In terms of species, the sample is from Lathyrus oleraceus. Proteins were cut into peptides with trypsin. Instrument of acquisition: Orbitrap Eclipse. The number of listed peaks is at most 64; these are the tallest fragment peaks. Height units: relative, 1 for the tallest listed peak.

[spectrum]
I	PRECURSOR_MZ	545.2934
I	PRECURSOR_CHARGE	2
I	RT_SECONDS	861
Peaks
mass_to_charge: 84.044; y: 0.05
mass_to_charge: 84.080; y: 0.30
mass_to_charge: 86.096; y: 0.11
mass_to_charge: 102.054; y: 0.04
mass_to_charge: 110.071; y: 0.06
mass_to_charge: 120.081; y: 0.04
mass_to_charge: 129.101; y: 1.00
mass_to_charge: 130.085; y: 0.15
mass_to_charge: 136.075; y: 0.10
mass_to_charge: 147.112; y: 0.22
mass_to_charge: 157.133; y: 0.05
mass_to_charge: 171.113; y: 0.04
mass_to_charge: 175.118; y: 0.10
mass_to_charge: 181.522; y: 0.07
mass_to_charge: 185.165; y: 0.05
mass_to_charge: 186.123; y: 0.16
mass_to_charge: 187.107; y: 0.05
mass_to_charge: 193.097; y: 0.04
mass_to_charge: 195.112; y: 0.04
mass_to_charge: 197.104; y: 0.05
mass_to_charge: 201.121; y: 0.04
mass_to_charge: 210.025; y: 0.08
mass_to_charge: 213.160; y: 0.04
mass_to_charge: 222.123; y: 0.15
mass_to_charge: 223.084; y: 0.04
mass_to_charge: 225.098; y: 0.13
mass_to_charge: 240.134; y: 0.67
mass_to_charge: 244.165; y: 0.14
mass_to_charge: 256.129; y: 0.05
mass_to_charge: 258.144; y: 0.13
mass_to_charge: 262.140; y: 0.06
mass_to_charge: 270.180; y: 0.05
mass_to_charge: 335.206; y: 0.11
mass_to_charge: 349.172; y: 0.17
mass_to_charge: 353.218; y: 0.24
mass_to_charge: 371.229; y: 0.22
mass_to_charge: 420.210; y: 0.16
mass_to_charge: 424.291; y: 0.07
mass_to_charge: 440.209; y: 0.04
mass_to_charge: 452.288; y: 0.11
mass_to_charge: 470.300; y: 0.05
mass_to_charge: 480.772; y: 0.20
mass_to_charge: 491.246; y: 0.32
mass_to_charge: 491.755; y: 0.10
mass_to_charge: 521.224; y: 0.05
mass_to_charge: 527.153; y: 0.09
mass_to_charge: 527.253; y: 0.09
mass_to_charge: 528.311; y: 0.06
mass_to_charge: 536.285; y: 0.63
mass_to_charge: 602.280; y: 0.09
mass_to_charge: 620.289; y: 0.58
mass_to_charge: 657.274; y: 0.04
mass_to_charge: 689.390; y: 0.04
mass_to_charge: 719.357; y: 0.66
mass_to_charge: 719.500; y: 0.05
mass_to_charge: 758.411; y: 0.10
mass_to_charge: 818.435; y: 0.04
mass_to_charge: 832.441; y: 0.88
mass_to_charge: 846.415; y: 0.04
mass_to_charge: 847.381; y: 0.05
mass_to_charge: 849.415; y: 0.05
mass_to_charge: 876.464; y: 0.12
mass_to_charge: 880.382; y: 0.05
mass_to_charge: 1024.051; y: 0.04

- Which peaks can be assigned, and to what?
  - 147.11: y1
- 262.14: y2
- 349.17: y3
- 420.21: y4
- 491.25: y5
- 620.29: y6
- 719.36: y7
- 832.44: y8
- 480.77: y9(2+)
- 258.14: b2
- 371.23: b3
- 470.30: b4
- 129.10: y1-H2O
- 130.09: y1-NH3
- 602.28: y6-H2O
- 240.13: b2-H2O
- 353.22: b3-H2O
- 452.29: b4-H2O
- 102.05: a1
- 536.29: precursor-H2O(2+)
- 185.17: int(LV-CO)
- 213.16: int(LV)
- 84.04: immonium E-H2O
- 84.08: immonium K-NH3
- 86.10: immonium L/I

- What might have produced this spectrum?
    EKLVEAASDK - 99%

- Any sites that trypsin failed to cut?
  1, namely after K2.